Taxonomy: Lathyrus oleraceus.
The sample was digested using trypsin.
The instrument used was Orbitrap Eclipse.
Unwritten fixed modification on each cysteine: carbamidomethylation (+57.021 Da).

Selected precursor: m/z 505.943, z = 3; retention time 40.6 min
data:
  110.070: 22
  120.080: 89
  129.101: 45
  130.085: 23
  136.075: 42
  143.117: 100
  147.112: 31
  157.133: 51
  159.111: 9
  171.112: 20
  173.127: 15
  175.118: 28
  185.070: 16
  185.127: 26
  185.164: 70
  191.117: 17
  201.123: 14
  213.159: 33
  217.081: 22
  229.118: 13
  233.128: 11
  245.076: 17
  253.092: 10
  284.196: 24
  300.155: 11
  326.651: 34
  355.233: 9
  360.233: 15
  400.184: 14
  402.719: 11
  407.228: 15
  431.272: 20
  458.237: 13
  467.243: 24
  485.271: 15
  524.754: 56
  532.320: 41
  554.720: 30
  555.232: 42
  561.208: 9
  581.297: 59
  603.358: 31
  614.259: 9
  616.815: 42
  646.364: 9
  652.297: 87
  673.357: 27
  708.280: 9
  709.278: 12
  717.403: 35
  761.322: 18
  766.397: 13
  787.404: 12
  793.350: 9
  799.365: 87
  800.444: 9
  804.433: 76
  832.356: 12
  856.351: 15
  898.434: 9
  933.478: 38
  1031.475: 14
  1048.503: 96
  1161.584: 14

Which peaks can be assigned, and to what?
mz,ion
175.12,y1
360.23,y3
431.27,y4
532.32,y5
603.36,y6
717.40,y7
804.43,y8
402.72,y8^2
933.48,y9
467.24,y9^2
1048.50,y10
524.75,y10^2
1161.58,y11
581.30,y11^2
616.82,y12^2
673.36,y13^2
171.11,b2
284.20,b3
355.23,b4
787.40,y8-NH3
458.24,y9-H2O^2
1031.48,y10-NH3
143.12,a2
157.13,internal-LA-CO
185.13,internal-LA
201.12,internal-ID-CO
217.08,internal-ES
229.12,internal-ID
245.08,internal-DE
300.16,internal-AID

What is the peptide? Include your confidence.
{"GILAIDESNATAGKR": "high, 99%"}

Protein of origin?
Fructose-bisphosphate aldolase (KIW84_065976, A0A9D4WGV9, Pisum sativum), residues 60 to 74.